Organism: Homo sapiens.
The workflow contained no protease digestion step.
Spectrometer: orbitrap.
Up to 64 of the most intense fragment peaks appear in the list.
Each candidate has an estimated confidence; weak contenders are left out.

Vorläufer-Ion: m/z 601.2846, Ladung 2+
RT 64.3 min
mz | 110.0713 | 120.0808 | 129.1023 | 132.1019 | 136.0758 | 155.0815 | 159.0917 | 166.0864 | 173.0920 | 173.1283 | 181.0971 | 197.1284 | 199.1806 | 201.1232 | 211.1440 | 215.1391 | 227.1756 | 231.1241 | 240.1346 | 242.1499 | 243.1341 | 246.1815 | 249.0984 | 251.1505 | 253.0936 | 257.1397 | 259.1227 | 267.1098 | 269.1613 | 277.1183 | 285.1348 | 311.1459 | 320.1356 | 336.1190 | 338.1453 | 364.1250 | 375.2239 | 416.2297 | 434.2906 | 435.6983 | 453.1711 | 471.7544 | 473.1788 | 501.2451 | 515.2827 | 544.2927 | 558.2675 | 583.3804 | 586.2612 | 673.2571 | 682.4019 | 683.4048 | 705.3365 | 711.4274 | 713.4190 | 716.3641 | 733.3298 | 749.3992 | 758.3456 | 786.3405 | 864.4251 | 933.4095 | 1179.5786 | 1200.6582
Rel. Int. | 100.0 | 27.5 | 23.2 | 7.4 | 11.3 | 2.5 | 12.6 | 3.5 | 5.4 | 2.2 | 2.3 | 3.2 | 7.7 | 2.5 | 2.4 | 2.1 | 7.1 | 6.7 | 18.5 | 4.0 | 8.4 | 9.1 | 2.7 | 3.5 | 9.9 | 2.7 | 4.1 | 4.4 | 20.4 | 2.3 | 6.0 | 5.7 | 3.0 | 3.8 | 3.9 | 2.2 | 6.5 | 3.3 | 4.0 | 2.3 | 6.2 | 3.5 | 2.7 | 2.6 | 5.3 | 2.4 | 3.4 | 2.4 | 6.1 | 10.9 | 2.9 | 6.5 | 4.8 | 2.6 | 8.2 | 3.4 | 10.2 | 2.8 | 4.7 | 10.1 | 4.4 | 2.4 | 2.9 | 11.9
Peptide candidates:
- AEHDYGLFHL: 0.99
Modifications: none
Theoretical neutral mass: 1200.5564 Da
Matched intensity: 54%
Bond coverage: 7 of 9
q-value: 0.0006
Protein: Protein virilizer homolog (VIRMA, Q69YN4)
Peaks accounted for:
imm H	110.0713
imm F	120.0808
y2	269.1613
imm Y	136.0758
b6	673.2571
b7	786.3405
int(HD)	253.0936
y1	132.1019
b4	453.1711
int(FH)	285.1348
a2	173.0920
a7	758.3456
y7	864.4251
int(EH)	267.1098
b3	338.1453
int(DYG)	336.1190
y2-H2O	251.1505
y3	416.2297
b3-H2O	320.1356
y6	749.3992
int(EH-H2O)	249.0984
int(FH-CO)	257.1397
int(HDYG)	473.1788
y8 2+	501.2451
b8	933.4095